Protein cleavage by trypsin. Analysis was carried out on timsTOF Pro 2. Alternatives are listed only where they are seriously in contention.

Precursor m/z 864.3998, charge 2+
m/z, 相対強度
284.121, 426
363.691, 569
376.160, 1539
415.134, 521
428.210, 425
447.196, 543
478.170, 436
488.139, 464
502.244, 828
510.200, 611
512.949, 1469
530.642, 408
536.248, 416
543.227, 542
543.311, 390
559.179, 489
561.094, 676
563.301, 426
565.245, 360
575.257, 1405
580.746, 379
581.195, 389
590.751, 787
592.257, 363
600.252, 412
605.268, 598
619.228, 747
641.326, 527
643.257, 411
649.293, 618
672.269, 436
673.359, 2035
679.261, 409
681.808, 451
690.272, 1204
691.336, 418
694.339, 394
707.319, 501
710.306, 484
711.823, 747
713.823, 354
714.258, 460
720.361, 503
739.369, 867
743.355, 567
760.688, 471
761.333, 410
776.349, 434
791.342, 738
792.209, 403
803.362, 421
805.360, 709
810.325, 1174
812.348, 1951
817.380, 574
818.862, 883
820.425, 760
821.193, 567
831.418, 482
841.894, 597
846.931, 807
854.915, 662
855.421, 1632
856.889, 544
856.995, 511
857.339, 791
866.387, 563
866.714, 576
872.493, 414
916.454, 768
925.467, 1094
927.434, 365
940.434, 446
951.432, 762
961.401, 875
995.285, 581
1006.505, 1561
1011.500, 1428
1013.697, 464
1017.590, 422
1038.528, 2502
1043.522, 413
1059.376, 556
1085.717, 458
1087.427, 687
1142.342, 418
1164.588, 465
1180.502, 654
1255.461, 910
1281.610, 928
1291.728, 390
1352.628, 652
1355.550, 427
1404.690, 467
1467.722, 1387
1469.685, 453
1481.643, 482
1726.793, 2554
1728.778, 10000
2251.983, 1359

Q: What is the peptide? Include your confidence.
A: M(+15.99)IDAGDALIYM(+15.99)EPEK
P(correct): 0.99

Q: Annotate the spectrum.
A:
| m/z | ion |
|---|---|
| 376.160 | b3 |
| 447.196 | b4 |
| 502.244 | y4 |
| 619.228 | b6 |
| 649.293 | y5 |
| 672.269 | b7-H2O |
| 690.272 | b7 |
| 739.369 | b8-CH4SO |
| 803.362 | b8 |
| 812.348 | y6 |
| 916.454 | b9 |
| 1038.528 | y8 |
| 1281.610 | y11 |
| 1352.628 | y12 |

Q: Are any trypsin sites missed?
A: No missed sites.

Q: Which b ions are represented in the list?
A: b3, b4, b6, b7, b8 and b9.